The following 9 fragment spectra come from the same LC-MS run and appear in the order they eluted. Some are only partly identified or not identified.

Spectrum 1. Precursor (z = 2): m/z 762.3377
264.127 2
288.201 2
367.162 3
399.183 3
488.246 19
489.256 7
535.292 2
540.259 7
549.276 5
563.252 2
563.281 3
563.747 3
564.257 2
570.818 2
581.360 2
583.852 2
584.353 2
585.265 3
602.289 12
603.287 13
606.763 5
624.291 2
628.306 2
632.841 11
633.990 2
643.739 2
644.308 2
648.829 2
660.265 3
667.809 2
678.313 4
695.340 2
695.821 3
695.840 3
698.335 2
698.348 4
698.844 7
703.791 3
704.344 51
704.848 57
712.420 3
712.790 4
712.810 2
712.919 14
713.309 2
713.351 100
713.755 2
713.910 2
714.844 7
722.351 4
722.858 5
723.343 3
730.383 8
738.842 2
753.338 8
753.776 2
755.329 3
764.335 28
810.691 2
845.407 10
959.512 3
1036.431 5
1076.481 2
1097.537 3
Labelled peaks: 399.183 (b4); 488.246 (y4); 563.252 (y9++); 585.265 (y5-NH3); 602.289 (y5); 606.763 (y10++); 713.351 (p-H3PO4++); 730.383 (y6); 753.338 (p-H2O++); 845.407 (y7); 1036.431 (b9)
Candidate: (pyro)-QSLSS(ph)IDKNPSER 90%; alternatively (pyro)-QSLS(ph)SIDKNPSER 5%
The site of the modification is ambiguous.
Modifications: cyclisation to pyroglutamate on the N-terminus and phosphorylation on S5; Monoisotopic mass: 1522.6665 Da; Mass error: -3.7 ppm; Order not fixed by the main ion series: Q1-L3, S5-I6, P10-R13

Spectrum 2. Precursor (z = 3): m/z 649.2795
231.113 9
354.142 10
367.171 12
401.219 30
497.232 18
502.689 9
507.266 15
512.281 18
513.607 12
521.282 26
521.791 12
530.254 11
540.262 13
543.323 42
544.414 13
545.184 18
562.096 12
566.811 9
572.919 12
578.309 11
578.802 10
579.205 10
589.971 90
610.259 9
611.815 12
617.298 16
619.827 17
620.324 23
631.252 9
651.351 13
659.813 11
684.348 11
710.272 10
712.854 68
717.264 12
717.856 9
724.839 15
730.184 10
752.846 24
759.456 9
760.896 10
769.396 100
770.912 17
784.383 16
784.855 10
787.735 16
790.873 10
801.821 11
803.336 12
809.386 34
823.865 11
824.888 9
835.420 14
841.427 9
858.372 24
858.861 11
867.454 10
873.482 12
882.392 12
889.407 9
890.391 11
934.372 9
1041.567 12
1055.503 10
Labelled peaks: 231.113 (b2); 401.219 (b4); 512.281 (y10-H3PO4++); 530.254 (b5); 543.323 (y5); 659.813 (y12-H3PO4++); 752.846 (y14-H3PO4++); 801.821 (y14++); 809.386 (y15-H3PO4++); 858.372 (y15++)
Candidate: VMLGET(ph)NPADS(ph)KPGTIR 90%
Modifications: phosphorylation on T6 and phosphorylation on S11; Monoisotopic mass: 1944.8417 Da; Mass error: -12.9 ppm; Order not fixed by the main ion series: V1-M2, T6-K12, P13-R17

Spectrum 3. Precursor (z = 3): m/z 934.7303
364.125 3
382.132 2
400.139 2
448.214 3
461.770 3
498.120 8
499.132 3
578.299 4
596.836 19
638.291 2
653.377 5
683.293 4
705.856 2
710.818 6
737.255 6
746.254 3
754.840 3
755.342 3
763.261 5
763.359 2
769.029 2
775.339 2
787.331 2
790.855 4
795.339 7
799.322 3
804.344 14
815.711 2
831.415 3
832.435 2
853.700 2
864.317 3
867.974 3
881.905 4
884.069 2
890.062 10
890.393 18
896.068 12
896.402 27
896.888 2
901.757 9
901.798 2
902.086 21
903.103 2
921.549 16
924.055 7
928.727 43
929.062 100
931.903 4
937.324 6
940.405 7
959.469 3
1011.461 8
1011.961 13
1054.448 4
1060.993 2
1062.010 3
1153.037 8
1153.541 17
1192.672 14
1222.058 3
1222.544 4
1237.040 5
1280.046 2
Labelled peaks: 400.139 (b4-H3PO4); 448.214 (y3); 498.120 (b4); 683.293 (b7-H3PO4); 710.818 (y10++); 763.261 (b7-H2O); 853.700 (y21+++); 864.317 (b8-H2O); 881.905 (y13++); 902.086 (p-H3PO4+++); 928.727 (p-H2O+++); 929.062 (p-NH3+++); 1011.461 (y16++); 1011.961 (y16++ isotope); 1054.448 (y7); 1060.993 (y17++); 1153.037 (y19++); 1153.541 (y19++ isotope); 1222.058 (b21-H3PO4++); 1280.046 (y21++)
Candidate: ENSS(ph)PSVTSANLDHTKPC(cam)WYWDK 70%; alternatively ENS(ph)SPSVTSANLDHTKPC(cam)WYWDK 20%
The site of the modification is ambiguous.

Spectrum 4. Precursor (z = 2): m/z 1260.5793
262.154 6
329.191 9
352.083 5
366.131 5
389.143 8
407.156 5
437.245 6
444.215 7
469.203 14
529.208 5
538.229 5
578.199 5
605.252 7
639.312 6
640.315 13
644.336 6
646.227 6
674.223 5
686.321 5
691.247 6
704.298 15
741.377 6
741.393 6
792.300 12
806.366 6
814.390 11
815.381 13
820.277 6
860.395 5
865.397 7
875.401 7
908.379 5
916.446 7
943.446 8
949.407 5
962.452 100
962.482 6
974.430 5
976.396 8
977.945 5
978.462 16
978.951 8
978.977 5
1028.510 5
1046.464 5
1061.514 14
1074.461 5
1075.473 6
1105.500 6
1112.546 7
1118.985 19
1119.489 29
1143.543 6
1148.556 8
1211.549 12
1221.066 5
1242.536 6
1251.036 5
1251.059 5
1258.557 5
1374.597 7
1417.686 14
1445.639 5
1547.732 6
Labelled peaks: 437.245 (y3); 469.203 (int(PQNE)); 639.312 (y5); 860.395 (b8); 865.397 (y7); 943.446 (y17++); 962.452 (y8); 974.430 (b9); 977.945 (y18-H3PO4++); 1061.514 (y9); 1118.985 (y20++); 1119.489 (y20++ isotope); 1148.556 (y10); 1417.686 (y13)
Candidate: GLIPSS(ph)PQNEPTASVPPESDVYR 85%; alternatively GLIPS(ph)SPQNEPTASVPPESDVYR 10%
The site of the modification is ambiguous.
Modifications: phosphorylation on S6; Monoisotopic mass: 2519.1581 Da; Mass error: -5.6 ppm; Order not fixed by the main ion series: G1-I3, P4-S6, P7-Q8, P11-A13, P17-E18, S19-D20, V21-R23

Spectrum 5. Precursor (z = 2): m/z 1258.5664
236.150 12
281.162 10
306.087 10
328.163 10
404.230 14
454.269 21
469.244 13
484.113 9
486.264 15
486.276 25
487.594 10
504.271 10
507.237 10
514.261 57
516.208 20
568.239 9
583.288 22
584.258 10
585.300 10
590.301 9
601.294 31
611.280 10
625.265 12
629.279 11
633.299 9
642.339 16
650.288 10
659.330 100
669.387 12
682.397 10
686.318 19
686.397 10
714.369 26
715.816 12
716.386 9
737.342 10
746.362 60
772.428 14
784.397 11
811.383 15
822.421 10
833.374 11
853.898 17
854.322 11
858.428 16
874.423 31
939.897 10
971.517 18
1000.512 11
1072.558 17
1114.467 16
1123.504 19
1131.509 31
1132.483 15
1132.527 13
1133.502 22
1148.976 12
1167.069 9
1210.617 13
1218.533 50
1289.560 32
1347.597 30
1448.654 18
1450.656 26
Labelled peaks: 514.261 (b5-H2O); 601.294 (b6-H2O); 659.330 (y5); 715.816 (y13-NH3++); 746.362 (y6); 858.428 (b9-H3PO4); 874.423 (y7); 971.517 (b10-H3PO4); 1072.558 (b11-H3PO4); 1114.467 (y9-NH3); 1131.509 (y9); 1218.533 (y10); 1289.560 (y11)
Candidate: LSPAYSLGS(ph)LTGASPC(cam)QSPC(cam)VQR 30%; alternatively LS(ph)PAYSLGSLTGASPC(cam)QSPC(cam)VQR 30%; alternatively LSPAYS(ph)LGSLTGASPC(cam)QSPC(cam)VQR 15%; alternatively LSPAYSLGSLT(ph)GASPC(cam)QSPC(cam)VQR 10%
The site of the modification is ambiguous.

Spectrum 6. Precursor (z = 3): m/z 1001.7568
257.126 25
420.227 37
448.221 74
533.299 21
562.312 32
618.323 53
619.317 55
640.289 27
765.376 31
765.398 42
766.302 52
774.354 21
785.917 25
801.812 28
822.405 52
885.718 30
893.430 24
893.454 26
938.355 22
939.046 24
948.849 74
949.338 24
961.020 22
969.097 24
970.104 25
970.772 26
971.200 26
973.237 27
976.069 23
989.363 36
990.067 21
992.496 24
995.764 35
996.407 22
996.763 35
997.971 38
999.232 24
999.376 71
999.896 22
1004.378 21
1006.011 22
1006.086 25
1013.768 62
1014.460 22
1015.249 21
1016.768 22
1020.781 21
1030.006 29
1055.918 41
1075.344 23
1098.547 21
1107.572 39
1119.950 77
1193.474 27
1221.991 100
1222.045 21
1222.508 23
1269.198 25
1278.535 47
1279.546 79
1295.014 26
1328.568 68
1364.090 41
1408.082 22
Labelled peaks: 448.221 (b4); 618.323 (b6); 765.398 (b7); 766.302 (y13++); 822.405 (b8); 885.718 (y24+++); 893.454 (b9); 948.849 (y16++); 969.097 (p-H3PO4+++); 995.764 (p-H2O+++); 999.376 (y17++); 1055.918 (y18++); 1107.572 (b11); 1119.950 (y20++); 1193.474 (y21++); 1221.991 (y22++); 1278.535 (y23++)
Candidate: YNAVLGFGALTPTS(ph)PQSSHPDS(ph)PENEK 45%; alternatively YNAVLGFGALTPTS(ph)PQSS(ph)HPDSPENEK 10%; alternatively YNAVLGFGALTPTS(ph)PQS(ph)SHPDSPENEK 10%; alternatively YNAVLGFGALTPT(ph)SPQSSHPDS(ph)PENEK 5%; alternatively none of these 30%
The site of the modification is ambiguous.

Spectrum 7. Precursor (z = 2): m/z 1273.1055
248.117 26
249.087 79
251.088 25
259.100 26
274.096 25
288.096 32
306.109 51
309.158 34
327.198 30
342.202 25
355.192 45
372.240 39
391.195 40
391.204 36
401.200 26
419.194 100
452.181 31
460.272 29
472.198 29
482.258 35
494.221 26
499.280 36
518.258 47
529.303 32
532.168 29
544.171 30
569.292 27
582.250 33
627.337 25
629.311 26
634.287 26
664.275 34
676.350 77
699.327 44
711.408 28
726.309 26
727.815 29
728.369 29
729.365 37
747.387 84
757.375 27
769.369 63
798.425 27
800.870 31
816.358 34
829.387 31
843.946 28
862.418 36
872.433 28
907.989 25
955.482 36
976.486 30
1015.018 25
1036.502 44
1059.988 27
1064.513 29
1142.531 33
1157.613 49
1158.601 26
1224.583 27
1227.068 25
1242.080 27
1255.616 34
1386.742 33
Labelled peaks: 249.087 (b2); 288.096 (b3-H2O); 306.109 (b3); 342.202 (int(LLD)); 355.192 (b4-CH4SO); 391.195 (a4); 401.200 (int(AIDT)); 419.194 (b4); 460.272 (y4); 518.258 (b5); 569.292 (b6-CH4SO); 676.350 (y6); 729.365 (y7-H2O); 747.387 (y7); 769.369 (b8-CH4SO); 862.418 (y8); 907.989 (y17-H3PO4++); 1015.018 (y19-H3PO4++); 1157.613 (y11-H3PO4); 1386.742 (y13-H3PO4)
Candidate: M(ox)TGLVDEAIDTKS(ph)LLDASEEAIK 90%; alternatively M(ox)TGLVDEAIDT(ph)KSLLDASEEAIK 5%
The site of the modification is ambiguous.
Modifications: oxidation on M1 and phosphorylation on S13; Monoisotopic mass: 2544.1918 Da; Mass error: +1.8 ppm; Order not fixed by the main ion series: M1-T2, D6-L15, S18-E19, E20-K23

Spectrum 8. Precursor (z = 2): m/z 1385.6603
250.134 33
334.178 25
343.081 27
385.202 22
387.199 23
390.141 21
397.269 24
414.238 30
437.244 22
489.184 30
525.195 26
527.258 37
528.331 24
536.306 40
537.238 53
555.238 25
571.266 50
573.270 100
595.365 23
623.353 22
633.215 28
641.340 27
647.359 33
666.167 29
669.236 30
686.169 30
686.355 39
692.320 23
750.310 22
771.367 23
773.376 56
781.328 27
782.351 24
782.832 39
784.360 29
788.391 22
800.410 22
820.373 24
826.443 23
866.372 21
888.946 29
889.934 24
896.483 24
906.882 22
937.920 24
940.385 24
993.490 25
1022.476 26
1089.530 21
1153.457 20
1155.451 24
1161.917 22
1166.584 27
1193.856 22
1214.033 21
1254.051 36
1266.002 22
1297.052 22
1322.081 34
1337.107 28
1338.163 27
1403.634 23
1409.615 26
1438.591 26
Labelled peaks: 387.199 (b3); 571.266 (y5-H3PO4); 573.270 (b5); 669.236 (y5); 686.355 (b6); 866.372 (y7-H2O); 888.946 (y17-H3PO4++); 896.483 (b8); 937.920 (y17++); 1438.591 (y13)
Candidate: C(cam)LLADLPLPPELPGGDDLSKS(ph)PEEK 90%
Modifications: carbamidomethylation on C1 and phosphorylation on S21; Monoisotopic mass: 2769.3184 Da; Mass error: -4.5 ppm; Order not fixed by the main ion series: C1-L3, A4-D5, P7-L8, P9-L12, P13-K20, S21-K25

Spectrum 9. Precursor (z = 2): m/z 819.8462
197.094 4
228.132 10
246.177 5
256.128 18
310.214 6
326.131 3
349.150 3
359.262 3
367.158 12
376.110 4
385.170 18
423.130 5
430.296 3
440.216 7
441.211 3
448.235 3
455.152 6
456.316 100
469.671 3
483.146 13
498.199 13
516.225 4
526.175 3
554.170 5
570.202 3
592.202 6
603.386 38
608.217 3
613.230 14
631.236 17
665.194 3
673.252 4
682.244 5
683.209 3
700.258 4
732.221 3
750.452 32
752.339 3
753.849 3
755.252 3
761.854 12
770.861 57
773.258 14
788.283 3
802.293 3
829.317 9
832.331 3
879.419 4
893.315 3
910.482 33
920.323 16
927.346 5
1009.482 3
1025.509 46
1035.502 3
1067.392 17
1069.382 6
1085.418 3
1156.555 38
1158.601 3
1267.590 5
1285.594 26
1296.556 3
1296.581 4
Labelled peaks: 246.177 (y2); 256.128 (b3-H3PO4); 310.214 (int(PLV)); 359.262 (y3); 385.170 (b4-H3PO4); 423.130 (int(DC(cam)F)); 455.152 (a4); 456.316 (y4); 483.146 (b4); 554.170 (int(MDC(cam)F)); 570.202 (int(DC(cam)FF)); 603.386 (y5); 631.236 (b6-H3PO4); 750.452 (y6); 770.861 (p-H3PO4++); 910.482 (y7); 1025.509 (y8); 1156.555 (y9); 1267.590 (y10-H2O); 1285.594 (y10)
Candidate: SS(ph)VEMDC(cam)FFPLVK 55%; alternatively S(ph)SVEMDC(cam)FFPLVK 45%
The site of the modification is ambiguous.

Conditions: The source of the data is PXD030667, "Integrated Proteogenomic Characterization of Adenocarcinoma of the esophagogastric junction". Source species: Homo sapiens. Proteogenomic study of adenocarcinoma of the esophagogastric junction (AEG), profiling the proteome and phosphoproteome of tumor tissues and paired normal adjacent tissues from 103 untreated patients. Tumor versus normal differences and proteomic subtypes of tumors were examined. The peptides result from digestion with trypsin. Data were collected on autoflex.